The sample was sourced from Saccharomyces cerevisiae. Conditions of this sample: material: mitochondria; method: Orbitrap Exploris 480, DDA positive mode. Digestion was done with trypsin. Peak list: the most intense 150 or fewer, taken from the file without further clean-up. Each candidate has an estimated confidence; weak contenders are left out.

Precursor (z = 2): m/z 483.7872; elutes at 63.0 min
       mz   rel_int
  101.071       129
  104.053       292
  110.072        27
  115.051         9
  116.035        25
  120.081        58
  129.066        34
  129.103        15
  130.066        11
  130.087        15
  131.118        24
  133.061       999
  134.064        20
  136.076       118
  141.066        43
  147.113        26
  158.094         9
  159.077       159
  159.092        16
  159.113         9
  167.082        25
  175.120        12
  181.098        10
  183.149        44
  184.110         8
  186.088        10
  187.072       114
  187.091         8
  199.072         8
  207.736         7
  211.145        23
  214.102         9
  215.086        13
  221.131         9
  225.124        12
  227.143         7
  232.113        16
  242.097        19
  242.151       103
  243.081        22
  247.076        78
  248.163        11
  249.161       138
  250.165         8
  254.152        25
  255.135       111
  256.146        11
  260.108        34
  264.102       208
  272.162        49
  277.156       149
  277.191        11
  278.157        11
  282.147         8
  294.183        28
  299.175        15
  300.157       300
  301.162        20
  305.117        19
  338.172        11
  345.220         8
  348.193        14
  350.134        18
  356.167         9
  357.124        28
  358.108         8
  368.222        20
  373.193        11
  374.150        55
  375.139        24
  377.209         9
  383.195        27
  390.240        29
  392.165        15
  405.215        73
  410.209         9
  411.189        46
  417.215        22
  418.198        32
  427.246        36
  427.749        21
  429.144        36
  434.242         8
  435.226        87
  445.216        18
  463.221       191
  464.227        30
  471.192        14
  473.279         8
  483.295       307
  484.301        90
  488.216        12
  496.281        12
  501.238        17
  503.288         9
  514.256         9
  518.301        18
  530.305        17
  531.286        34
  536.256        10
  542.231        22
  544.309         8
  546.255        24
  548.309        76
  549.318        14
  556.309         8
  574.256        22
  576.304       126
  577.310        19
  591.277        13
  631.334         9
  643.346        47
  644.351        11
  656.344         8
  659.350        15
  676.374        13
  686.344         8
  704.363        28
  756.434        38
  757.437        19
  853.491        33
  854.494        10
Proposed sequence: LPLFFTTK
Confidence in the match: strong
Mods: none | Calculated mass: 965.5586 Da | Share of listed intensity explained: 7%
Assigned peaks:
120.081	imm(F)
129.103	y1-H2O
130.087	y1-NH3
147.113	y1
183.149	a2
211.145	b2
248.163	y2
427.246	y7^2+
427.749	y7^2+ isotope
496.281	y4
643.346	y5
644.351	y5 isotope
756.434	y6
757.437	y6 isotope
853.491	y7
854.494	y7 isotope